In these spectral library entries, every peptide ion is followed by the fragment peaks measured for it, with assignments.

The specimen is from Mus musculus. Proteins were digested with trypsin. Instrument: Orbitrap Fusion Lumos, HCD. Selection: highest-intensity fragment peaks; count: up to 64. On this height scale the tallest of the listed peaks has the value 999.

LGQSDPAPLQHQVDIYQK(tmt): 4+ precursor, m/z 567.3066
136.075	999	Y immonium
141.102	60	int(PA-CO)
169.061	62	?
169.097	76	int(PA)
171.113	71	b2
178.201	283	?
181.097	44	?
183.112	52	?
183.149	61	?
186.087	103	int(GQ)
188.139	59	?
216.098	45	int(QS)
230.170	226	tag ion
243.665	68	?
244.157	102	y2-NH3 2+
249.098	45	?
266.125	97	int(QH)
273.119	41	int(GQS)
299.171	122	b3
313.114	57	int(QSD-H2O)
331.125	67	int(QSD)
339.202	97	int(PLQ)
368.193	38	b4-H2O
370.135	49	?
371.120	38	?
376.276	939	y1
377.157	42	?
386.203	39	b4
388.146	69	int(GQSD)
409.711	69	?
448.266	47	?
476.261	61	int(PLQH)
480.220	155	int(HQVD)
483.220	74	b5-H2O
486.323	67	y2-H2O
487.308	439	y2-NH3
501.230	218	b5
504.334	968	y2
590.268	39	?
604.320	141	int(PLQHQ)
608.278	54	?
632.360	47	?
644.351	54	int(PAPLQH)
650.371	40	y3-NH3
661.378	38	?
667.397	295	y3
669.319	80	b7
703.388	111	int(PLQHQV)
772.409	98	?
780.480	59	y4
799.949	43	?
818.415	477	?
871.478	52	?
889.453	37	?
895.507	79	y5
931.499	49	?
986.505	318	?
994.576	64	y6
1099.588	55	?
1101.530	42	?
1102.535	48	?
1122.634	50	y7
1188.563	48	?
1189.567	65	?
Confidence: 0.99

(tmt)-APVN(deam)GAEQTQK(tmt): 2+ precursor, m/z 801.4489
122.983	35	?
136.062	85	?
139.581	39	?
148.007	63	?
149.989	34	?
152.056	181	?
153.035	44	?
154.824	39	?
157.429	36	?
162.782	43	?
169.097	47	?
169.133	44	?
175.118	52	?
178.197	63	?
178.204	607	?
186.152	52	?
190.953	49	?
206.165	56	?
230.170	890	tag ion
273.212	408	a1
285.502	42	?
300.205	48	?
301.207	679	b1
309.187	50	?
312.050	50	?
326.025	45	?
326.518	60	?
376.275	286	y1
398.260	65	b2
421.674	51	?
446.415	48	?
467.647	45	?
469.334	106	a3
497.329	121	b3
504.334	201	y2
513.046	53	?
544.283	52	y8-H2O 2+
561.358	45	?
568.874	48	?
584.709	52	?
587.580	46	?
590.449	51	?
605.382	183	y3
612.355	777	b4
671.688	51	?
730.391	48	?
733.441	228	y4
792.443	96	precursor-H2O 2+
862.482	129	y5
933.521	89	y6
975.949	65	?
990.541	999	y7
1088.543	108	y8-NH3
1105.568	485	y8
1147.570	97	?
1301.689	611	y10
1302.834	51	?
1372.730	84	?
1390.348	60	?
1443.771	97	?
1444.762	115	?
1446.771	102	?
1447.766	252	?
1581.209	53	?
Confidence: 0.99

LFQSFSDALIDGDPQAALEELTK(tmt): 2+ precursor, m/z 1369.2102
120.081	204	F immonium
147.640	33	?
178.198	169	?
178.205	458	?
198.087	37	int(QS-H2O)
199.071	32	?
216.098	40	int(QS)
226.119	86	int(PQ)
230.170	147	tag ion
233.165	126	a2
235.107	53	int(SF)
261.160	71	b2
274.103	90	int(SDA)
276.134	83	int(FQ)
297.156	77	int(PQA)
300.155	42	int(DAL)
345.156	85	int(FQS-H2O)
363.166	45	int(FQS)
368.193	71	int(PQAA)
369.176	42	?
376.276	283	y1
387.188	69	int(SDAL)
389.218	55	b3
419.156	56	?
421.172	36	int(FSDA)
458.239	53	b4-H2O
477.324	286	y2
490.193	102	?
508.204	56	?
516.246	35	?
529.203	32	?
530.188	49	?
547.215	35	?
576.267	34	?
584.231	34	?
590.408	224	y3
603.277	69	?
618.250	32	?
619.235	43	?
621.288	43	?
655.268	42	?
719.450	232	y4
721.349	34	?
734.370	33	?
739.363	41	?
768.353	69	?
830.482	62	y5-H2O
848.493	247	y5
878.404	52	b8-H2O
881.441	37	?
896.414	38	b8
961.577	217	y6
1032.614	249	y7
1103.651	188	y8
1231.709	32	y9
1284.736	33	?
1310.751	99	y10-H2O
1327.759	33	?
1328.763	999	y10
1443.795	33	y11
1500.812	175	y12
1597.821	41	y13-H2O
1615.838	183	y13
1728.922	107	y14
Confidence: 0.99

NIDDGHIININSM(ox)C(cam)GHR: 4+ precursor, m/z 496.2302
141.102	273	?
155.118	304	?
166.086	80	?
167.093	82	?
175.119	359	y1
183.113	290	?
195.088	148	?
199.181	75	?
200.139	999	a2
228.134	219	b2
295.614	58	?
308.172	93	int(GHI)
310.115	150	int(DGH)
312.178	125	y2
341.148	61	?
350.154	61	y6-CH4SO 2+
369.200	351	y3
376.276	63	?
379.137	58	?
382.153	72	y6 2+
391.252	70	?
397.147	299	?
407.131	85	?
423.199	95	int(DGHI)
425.142	608	int(DDGH)
439.174	67	y7 2+
479.717	73	?
510.231	182	?
512.204	101	y4-NH3
520.215	141	?
529.230	787	y4
535.299	65	?
538.226	521	?
548.211	227	?
576.205	69	?
590.221	78	?
612.267	280	y5-CH4SO
618.216	188	?
623.315	64	?
633.299	84	?
650.326	113	?
651.310	328	?
652.268	58	b6
661.294	117	?
676.265	156	y5
681.289	87	?
699.299	614	y6-CH4SO
720.331	58	?
737.358	71	a7
763.297	323	y6
765.353	448	b7
795.331	68	?
796.316	237	?
813.342	602	y7-CH4SO
824.311	163	?
860.314	110	y7-NH3
877.340	264	y7
878.437	158	b8
888.309	105	?
888.421	66	?
926.426	80	y8-CH4SO
1023.442	62	?
1040.468	91	y9-CH4SO
1153.552	59	y10-CH4SO
Confidence: 0.99